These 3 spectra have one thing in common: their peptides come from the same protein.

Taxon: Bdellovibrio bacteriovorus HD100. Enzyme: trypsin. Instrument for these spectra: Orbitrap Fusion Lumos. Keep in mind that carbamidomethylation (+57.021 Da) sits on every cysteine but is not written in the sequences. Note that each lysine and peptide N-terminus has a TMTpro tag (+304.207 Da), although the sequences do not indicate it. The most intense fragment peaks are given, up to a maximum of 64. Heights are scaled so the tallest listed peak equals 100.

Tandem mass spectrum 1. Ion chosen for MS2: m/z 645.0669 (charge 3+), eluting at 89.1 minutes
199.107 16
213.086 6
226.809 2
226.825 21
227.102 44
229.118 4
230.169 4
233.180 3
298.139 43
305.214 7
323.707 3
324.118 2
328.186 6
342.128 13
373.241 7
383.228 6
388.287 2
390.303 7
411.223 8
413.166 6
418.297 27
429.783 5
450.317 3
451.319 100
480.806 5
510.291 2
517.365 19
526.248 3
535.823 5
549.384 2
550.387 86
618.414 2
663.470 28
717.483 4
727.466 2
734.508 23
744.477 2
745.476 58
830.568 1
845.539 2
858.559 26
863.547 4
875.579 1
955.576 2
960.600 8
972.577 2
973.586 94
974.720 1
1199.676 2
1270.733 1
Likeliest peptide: IVEVLDPEALVK - high, 99%
Labelled peaks:
| m/z | ion |
|---|---|
| 199.11 | internal PE-28 |
| 213.09 | internal DP |
| 227.10 | internal PE |
| 229.12 | internal VE |
| 298.14 | internal PEA |
| 305.21 | intact tag |
| 324.12 | internal DPE-18 |
| 328.19 | internal VEV |
| 342.13 | internal DPE |
| 390.30 | a1 |
| 411.22 | internal PEAL |
| 413.17 | internal DPEA |
| 418.30 | b1 |
| 451.32 | y1 |
| 480.81 | y6^2 |
| 510.29 | internal PEALV |
| 517.37 | b2 |
| 550.39 | y2 |
| 618.41 | a3 |
| 663.47 | y3 |
| 717.48 | y4-17 |
| 727.47 | b4-18 |
| 734.51 | y4 |
| 745.48 | b4 |
| 830.57 | a5 |
| 845.54 | y5-18 |
| 858.56 | b5 |
| 863.55 | y5 |
| 955.58 | b6-18 |
| 960.60 | y6 |
| 973.59 | b6 |
| 1199.68 | b8 |

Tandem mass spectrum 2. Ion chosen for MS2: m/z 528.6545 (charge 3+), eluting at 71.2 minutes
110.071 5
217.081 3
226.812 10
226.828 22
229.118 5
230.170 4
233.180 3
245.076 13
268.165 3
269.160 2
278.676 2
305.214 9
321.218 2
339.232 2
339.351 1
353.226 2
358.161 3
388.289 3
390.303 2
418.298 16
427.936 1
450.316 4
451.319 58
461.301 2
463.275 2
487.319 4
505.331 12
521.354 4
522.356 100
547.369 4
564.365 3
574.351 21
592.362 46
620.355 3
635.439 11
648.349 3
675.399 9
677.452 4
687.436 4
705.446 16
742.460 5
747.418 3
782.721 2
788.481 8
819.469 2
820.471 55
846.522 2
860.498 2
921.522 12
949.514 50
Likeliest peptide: LSSIDEIAK - high, 99%
Labelled peaks:
| m/z | ion |
|---|---|
| 217.08 | internal DE-28 |
| 229.12 | internal ID |
| 245.08 | internal DE |
| 305.21 | intact tag |
| 358.16 | internal IDE |
| 390.30 | a1 |
| 418.30 | b1 |
| 451.32 | y1 |
| 487.32 | b2-18 |
| 505.33 | b2 |
| 522.36 | y2 |
| 564.37 | a3 |
| 574.35 | b3-18 |
| 592.36 | b3 |
| 635.44 | y3 |
| 677.45 | a4 |
| 687.44 | b4-18 |
| 705.45 | b4 |
| 820.47 | b5 |
| 921.52 | a6 |
| 949.51 | b6 |

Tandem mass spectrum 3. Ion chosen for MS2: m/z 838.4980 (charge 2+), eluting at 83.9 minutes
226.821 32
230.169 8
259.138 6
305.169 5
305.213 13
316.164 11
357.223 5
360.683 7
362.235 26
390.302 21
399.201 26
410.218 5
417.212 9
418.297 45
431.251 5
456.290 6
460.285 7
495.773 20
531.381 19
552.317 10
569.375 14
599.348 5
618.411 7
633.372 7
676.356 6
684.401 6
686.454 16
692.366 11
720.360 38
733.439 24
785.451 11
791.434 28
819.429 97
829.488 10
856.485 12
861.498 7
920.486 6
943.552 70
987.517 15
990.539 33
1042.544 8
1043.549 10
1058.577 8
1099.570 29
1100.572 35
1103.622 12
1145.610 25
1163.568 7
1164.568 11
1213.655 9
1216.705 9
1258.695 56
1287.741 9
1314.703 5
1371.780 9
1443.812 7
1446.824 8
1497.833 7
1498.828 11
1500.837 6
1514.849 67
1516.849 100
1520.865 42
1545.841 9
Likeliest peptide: ILSDQEILAITR - high, 99%
Labelled peaks:
| m/z | ion |
|---|---|
| 259.14 | y2-17 |
| 305.21 | intact tag |
| 390.30 | a1 |
| 418.30 | b1 |
| 460.29 | y4 |
| 531.38 | b2 |
| 618.41 | b3 |
| 686.45 | y6 |
| 733.44 | b4 |
| 829.49 | parent-18^2 |
| 861.50 | b5 |
| 943.55 | y8 |
| 990.54 | b6 |
| 1058.58 | y9 |
| 1103.62 | b7 |
| 1145.61 | y10 |
| 1216.71 | b8 |
| 1258.70 | y11 |
| 1287.74 | b9 |

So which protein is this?
CheW2 protein (cheW2, Q6MJF0).

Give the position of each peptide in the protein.
IVEVLDPEALVK (134-145), ILSDQEILAITR (306-317), LSSIDEIAK (355-363).

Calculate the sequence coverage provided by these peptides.
covered=33; length=491 residues; coverage=7%